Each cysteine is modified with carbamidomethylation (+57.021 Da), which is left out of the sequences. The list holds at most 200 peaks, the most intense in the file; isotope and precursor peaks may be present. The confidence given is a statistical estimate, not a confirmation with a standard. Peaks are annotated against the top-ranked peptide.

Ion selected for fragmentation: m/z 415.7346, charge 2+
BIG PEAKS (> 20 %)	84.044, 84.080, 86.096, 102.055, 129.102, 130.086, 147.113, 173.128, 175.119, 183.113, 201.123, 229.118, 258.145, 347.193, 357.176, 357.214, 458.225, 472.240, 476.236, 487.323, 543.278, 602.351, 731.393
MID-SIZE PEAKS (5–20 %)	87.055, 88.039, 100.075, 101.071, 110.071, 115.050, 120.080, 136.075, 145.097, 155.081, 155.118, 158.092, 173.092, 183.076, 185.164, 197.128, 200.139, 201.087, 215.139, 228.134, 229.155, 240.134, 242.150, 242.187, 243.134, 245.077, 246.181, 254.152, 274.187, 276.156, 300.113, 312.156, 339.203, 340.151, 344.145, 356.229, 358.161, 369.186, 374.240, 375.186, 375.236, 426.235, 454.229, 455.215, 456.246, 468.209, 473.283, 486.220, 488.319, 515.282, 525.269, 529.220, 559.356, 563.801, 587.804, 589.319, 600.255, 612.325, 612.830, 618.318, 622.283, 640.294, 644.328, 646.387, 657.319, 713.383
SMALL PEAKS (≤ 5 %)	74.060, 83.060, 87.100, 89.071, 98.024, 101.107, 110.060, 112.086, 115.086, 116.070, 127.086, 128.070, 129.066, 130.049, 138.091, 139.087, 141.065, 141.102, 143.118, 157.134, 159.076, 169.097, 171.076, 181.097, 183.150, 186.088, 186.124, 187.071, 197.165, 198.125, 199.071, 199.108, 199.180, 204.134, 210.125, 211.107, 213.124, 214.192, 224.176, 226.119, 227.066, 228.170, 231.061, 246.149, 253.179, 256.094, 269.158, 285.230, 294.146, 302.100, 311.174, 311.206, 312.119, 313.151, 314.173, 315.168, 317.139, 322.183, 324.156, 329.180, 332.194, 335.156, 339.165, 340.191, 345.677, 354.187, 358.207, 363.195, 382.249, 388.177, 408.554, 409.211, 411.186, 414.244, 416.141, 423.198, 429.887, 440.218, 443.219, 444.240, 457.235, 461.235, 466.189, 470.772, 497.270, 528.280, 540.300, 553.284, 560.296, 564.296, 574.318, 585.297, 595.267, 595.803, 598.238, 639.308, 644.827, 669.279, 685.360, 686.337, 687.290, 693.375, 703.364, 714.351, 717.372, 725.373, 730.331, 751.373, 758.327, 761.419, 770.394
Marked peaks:
84.044 Imm-E-H2O
84.080 Imm-K-NH3
86.096 Imm-L/I
87.100 Imm-L/I 13C
88.039 Imm-D
101.071 Imm-Q
101.107 Imm-K
102.055 Imm-E
129.102 y1-H2O
130.086 y1-NH3
147.113 y1
201.123 a2
211.107 b2-H2O
228.170 y2-H2O
229.118 b2
229.155 y2-NH3
246.181 y2
340.151 internal EDL-H2O
344.145 b3
356.229 y3-H2O
357.176 internal DLQ
357.214 y3-NH3
358.161 internal EDL
374.240 y3
456.246 internal DLQV
486.220 internal EDLQ
487.323 y4
602.351 y5
713.383 y6-H2O
731.393 y6
Top hit: VEDLQVK (prob. 0.99)
Calculated mass: 829.4545 Da | Precursor error: +0.1 ppm | Matched intensity: 42% | Bonds covered: 6 of 6 | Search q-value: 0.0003 | Protein match: AIG1-type G domain-containing protein (KIW84_041240, A0A9D4X7P5) | Residues: 103-109 | Organism: Pisum sativum
Probable second peptide in the scan: KLDDANLEAEK (3+), giving b2 242.187, y2 276.156, y3 347.193, b4 472.240, y4 476.236, b5 543.278, y5 589.319, b6 657.319, y6 703.364

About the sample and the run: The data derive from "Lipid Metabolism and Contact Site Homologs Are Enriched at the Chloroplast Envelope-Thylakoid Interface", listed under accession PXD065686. The analysed material came from Lathyrus oleraceus. Pea chloroplasts were lysed, and membranes were separated on discontinuous then continuous sucrose gradients. Fractions were TCA-precipitated, gel-loaded and digested in-gel with trypsin. Peptides were run by nano-LC-MS/MS on a CSH C18 column with an Orbitrap Eclipse and searched with Mascot. Experimental condition: material: chloroplast membrane fraction; extract: sucrose gradient membrane fraction, in-gel tryptic digest. Digest: trypsin. Acquisition instrument: Orbitrap Eclipse.